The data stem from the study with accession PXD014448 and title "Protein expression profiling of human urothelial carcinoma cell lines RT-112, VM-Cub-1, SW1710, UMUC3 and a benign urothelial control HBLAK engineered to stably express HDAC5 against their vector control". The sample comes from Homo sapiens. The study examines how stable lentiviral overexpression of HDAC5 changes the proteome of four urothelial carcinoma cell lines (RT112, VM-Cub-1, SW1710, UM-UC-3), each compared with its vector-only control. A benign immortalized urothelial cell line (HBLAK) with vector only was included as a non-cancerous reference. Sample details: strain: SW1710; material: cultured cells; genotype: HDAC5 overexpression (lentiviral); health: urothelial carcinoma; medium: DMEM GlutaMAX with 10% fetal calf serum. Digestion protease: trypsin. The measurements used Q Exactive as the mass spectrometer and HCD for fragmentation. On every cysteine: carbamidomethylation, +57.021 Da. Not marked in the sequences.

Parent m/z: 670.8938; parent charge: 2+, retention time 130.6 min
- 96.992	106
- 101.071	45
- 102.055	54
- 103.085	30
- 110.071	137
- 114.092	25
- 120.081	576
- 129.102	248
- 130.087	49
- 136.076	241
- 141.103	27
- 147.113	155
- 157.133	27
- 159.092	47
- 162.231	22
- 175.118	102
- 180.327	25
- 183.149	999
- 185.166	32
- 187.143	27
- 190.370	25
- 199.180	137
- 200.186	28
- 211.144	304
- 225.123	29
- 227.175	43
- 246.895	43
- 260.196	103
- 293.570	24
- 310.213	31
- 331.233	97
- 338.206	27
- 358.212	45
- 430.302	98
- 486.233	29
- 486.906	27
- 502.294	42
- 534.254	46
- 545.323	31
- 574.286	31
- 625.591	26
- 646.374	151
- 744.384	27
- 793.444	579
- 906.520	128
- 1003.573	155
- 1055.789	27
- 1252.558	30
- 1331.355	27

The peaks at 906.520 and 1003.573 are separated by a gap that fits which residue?
That is a gap of 97.053, so it matches proline (P) (residue mass 97.053).

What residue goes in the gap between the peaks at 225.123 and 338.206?
The distance between the peaks is 113.083, which fits the residue mass of leucine or isoleucine (L/I), 113.084.

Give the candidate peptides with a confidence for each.
[Gln->pyro-Glu]-QLIPIFTDVALK (confidence 0.99)

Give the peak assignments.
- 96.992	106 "unassigned"
- 101.071	45 "Imm-Q"
- 102.055	54 "unassigned"
- 103.085	30 "unassigned"
- 110.071	137 "unassigned"
- 114.092	25 "unassigned"
- 120.081	576 "Imm-F"
- 129.102	248 "y1-H2O"
- 130.087	49 "y1-NH3"
- 136.076	241 "unassigned"
- 141.103	27 "unassigned"
- 147.113	155 "y1"
- 157.133	27 "unassigned"
- 159.092	47 "unassigned"
- 162.231	22 "unassigned"
- 175.118	102 "unassigned"
- 180.327	25 "unassigned"
- 183.149	999 "internal-IP-CO"
- 185.166	32 "unassigned"
- 187.143	27 "unassigned"
- 190.370	25 "unassigned"
- 199.180	137 "internal-LI-CO"
- 200.186	28 "internal-LI-CO 13C"
- 211.144	304 "internal-IP"
- 225.123	29 "b2"
- 227.175	43 "internal-LI"
- 246.895	43 "unassigned"
- 260.196	103 "y2"
- 293.570	24 "unassigned"
- 310.213	31 "a3"
- 331.233	97 "y3"
- 338.206	27 "b3"
- 358.212	45 "internal-PIF"
- 430.302	98 "y4"
- 486.233	29 "unassigned"
- 486.906	27 "unassigned"
- 502.294	42 "y9++"
- 534.254	46 "unassigned"
- 545.323	31 "y5"
- 574.286	31 "internal-PIFTD"
- 625.591	26 "unassigned"
- 646.374	151 "y6"
- 744.384	27 "unassigned"
- 793.444	579 "y7"
- 906.520	128 "y8"
- 1003.573	155 "y9"
- 1055.789	27 "unassigned"
- 1252.558	30 "unassigned"
- 1331.355	27 "unassigned"

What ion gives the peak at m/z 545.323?
m/z 545.323: y5, the last 5 residues (DVALK), charge 1+.